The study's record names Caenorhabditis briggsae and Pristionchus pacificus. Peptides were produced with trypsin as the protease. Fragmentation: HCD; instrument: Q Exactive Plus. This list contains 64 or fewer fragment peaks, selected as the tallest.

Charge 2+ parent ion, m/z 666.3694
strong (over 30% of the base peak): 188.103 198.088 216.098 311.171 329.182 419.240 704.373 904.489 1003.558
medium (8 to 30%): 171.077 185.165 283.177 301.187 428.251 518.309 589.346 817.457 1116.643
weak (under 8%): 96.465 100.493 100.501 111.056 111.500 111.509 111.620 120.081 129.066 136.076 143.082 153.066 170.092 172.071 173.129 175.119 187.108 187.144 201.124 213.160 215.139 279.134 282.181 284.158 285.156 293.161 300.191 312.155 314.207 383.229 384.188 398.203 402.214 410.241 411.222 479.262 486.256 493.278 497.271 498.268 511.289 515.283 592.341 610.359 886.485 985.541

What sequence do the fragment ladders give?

The precursor has m/z 666.3694 and charge 2+, which gives a neutral mass of 1330.724 Da.

From the C-terminus, the y series, with water plus one proton (19.018) as its origin:
y1 175.119: +156.101 = R
y3 419.240: +244.121 = a gap that may be F + P, or L/I + M (this step gives no order)
y4 518.309: +99.069 = V
y5 589.346: +71.037 = A
y6 704.373: +115.027 = D
y7 817.457: +113.084 = L/I
y8 904.489: +87.032 = S
y9 1003.558: +99.069 = V
y10 1116.643: +113.085 = L/I
What remains between the final y ion and the whole peptide (MH+)? 215.09 = a gap that may be N + T, or Q + S (this step gives no order)

Reading the b ions from the N-terminus, with a proton (1.007) as the start:
b2 216.098: +215.091 = a gap that may be N + T, or Q + S (this step gives no order)
b3 329.182: +113.084 = L/I
b4 428.251: +99.069 = V
b5 515.283: +87.032 = S

That gives [215.091]LVSLDAV[244.121]R; these steps do not settle the rest. L stands for leucine or isoleucine, which have the same mass.

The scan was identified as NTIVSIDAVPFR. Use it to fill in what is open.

Gap 215.091 -> NT (215.091)
Gap 244.121 -> PF (244.121)
Its calculated mass is 1330.725 Da, and the precursor gives 1330.724.

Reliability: confident
Assignments: {"imm(F)": 120.08, "internal SI-CO": 173.13, "y1+": 175.12, "internal IV-CO": 185.17, "internal VS": 187.11, "internal TI-CO": 187.14, "a2+": 188.10, "b2-H2O+": 198.09, "internal SI": 201.12, "internal IV": 213.16, "internal TI": 215.14, "b2+": 216.10, "internal IVS-H2O": 282.18, "internal IVS": 300.19, "a3+": 301.19, "b3-H2O+": 311.17, "b3-NH3+": 312.16, "internal TIV": 314.21, "b3+": 329.18, "y3-NH3+": 402.21, "b4-H2O+": 410.24, "b4-NH3+": 411.22, "y3+": 419.24, "b4+": 428.25, "y9-H2O++": 493.28, "b5-H2O+": 497.27, "b5+": 515.28, "y4+": 518.31, "y5+": 589.35, "b6-H2O+": 610.36, "y6+": 704.37, "y7+": 817.46, "y8-H2O+": 886.49, "y8+": 904.49, "y9-H2O+": 985.54, "y9+": 1003.56, "y10+": 1116.64}